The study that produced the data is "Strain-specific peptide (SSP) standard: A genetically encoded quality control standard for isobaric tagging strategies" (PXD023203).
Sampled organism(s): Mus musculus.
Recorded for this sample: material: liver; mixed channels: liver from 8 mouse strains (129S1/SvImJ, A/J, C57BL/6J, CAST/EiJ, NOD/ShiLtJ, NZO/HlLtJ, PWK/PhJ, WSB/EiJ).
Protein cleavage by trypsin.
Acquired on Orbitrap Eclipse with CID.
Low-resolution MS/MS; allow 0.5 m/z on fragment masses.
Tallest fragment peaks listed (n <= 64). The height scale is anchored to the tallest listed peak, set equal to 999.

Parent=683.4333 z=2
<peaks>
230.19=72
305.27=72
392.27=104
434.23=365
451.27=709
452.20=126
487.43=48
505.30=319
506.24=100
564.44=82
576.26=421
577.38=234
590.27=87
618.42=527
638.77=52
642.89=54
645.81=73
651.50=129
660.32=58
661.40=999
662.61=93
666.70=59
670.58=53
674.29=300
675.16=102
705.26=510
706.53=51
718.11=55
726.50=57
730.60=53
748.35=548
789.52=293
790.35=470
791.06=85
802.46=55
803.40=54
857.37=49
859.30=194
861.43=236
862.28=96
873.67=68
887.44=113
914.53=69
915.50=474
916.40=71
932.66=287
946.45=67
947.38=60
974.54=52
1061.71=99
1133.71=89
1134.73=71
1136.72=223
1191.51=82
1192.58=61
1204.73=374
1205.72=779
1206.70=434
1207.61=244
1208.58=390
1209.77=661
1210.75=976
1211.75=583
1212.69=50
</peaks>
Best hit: (+304.21)-EALSPIK(+304.21) [likely]; (+304.21)-EAISPLK(+304.21) [unlikely]
The I/L forms fit the peaks equally well.
Labelled peaks, taking the likeliest candidate:
y1+	451.27
y2+	564.44
y3+	661.40
y4+	748.35
y5+	861.43
y6+	932.66
b1+	434.23
b2+	505.30
b3+	618.42
b4+	705.26
b5+	802.46
b6+	915.50
y4-H2O+	730.60
y6-H2O+	914.53
b2-H2O+	487.43
a3+	590.27
a6+	887.44
precursor-H2O++	674.29
y1+ 13C	452.20
b2+ 13C	506.24
y5+ 13C	862.28
b6+ 13C	916.40